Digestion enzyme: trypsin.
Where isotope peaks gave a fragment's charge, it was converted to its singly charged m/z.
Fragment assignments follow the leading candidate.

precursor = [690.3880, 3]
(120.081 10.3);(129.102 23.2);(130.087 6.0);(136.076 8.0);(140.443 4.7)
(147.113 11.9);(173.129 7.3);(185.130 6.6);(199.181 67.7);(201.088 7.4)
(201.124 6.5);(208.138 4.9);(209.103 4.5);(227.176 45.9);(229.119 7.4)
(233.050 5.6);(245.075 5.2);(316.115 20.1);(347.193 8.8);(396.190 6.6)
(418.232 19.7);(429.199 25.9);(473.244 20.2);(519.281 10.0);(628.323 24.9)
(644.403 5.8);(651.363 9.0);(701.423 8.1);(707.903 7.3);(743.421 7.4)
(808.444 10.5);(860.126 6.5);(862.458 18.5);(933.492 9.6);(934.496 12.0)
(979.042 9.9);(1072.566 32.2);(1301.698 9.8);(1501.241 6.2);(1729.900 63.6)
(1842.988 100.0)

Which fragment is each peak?
129.102: y1-H2O | 130.087: y1-NH3 | 147.113: y1 | 185.130: internal AI | 199.181: a2 | 201.088: internal EA | 201.124: internal ID-CO | 227.176: b2 | 229.119: internal ID | 245.075: internal DE | 316.115: internal DEA | 347.193: y3 | 418.232: y4 | 429.199: internal IDEA | 644.403: y6 | 651.363: y12++ | 701.423: y7 | 707.903: y13++ | 743.421: y14++ | 1072.566: y10 | 1301.698: y12 | 1729.900: y16 | 1842.988: y17

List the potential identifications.
#1 ILIDEAITKNEQGLLAAEK, 99%

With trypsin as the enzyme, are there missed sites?
Count: 1. Location: after K9.

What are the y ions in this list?
y1, y3, y4, y6, y7, y10, y12, y13, y14, y16 and y17.

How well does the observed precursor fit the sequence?
Since the calculated m/z is 690.3878, the error works out to +0.3 ppm.